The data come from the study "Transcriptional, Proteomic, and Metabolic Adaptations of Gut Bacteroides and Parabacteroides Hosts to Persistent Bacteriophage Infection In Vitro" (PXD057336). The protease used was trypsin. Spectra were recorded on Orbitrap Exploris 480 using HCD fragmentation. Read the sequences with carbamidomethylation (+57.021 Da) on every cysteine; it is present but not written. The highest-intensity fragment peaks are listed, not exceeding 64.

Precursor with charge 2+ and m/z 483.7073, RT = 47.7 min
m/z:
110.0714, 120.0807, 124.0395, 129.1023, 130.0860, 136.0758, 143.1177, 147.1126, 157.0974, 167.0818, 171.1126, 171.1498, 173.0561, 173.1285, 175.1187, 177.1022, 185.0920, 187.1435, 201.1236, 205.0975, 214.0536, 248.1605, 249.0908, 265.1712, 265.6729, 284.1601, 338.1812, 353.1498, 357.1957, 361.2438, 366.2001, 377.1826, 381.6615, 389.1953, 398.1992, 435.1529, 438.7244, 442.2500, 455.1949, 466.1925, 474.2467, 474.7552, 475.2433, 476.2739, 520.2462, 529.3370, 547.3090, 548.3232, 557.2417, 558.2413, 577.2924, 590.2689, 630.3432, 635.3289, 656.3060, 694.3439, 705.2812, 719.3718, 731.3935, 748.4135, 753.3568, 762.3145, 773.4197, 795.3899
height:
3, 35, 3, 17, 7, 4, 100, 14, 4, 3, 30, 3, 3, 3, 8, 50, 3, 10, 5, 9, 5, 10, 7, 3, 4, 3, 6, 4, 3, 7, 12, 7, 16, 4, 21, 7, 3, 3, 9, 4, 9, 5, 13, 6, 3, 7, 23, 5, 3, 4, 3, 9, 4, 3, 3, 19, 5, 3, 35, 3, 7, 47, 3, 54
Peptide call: GFGDDHYR (very strong)
Precursor mass error: +0.9 ppm
Share of listed intensity explained: 30%
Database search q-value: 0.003
From protein: Glycine--tRNA ligase (glyQS, A0A139KUN0)
Protein's organism: Bacteroides intestinalis
Observed mass: 965.400 Da
Peptide ends: one end was not made by the enzyme
Stretches of unproven order: none
Assignments: y1+ +R 175.1187 | y2+ +Y 338.1812 | y3+ +H 475.2433 | y4+ +D 590.2689 | y5++ +D 353.1498 | y6+ +G 762.3145 | y6++ 381.6615 | y7++ +F 455.1949 | b2+ +GF 205.0975 | a2+ 177.1022 | internal FGDD 435.1529 | imm(H) 110.0714 | imm(F) 120.0807 | imm(Y) 136.0758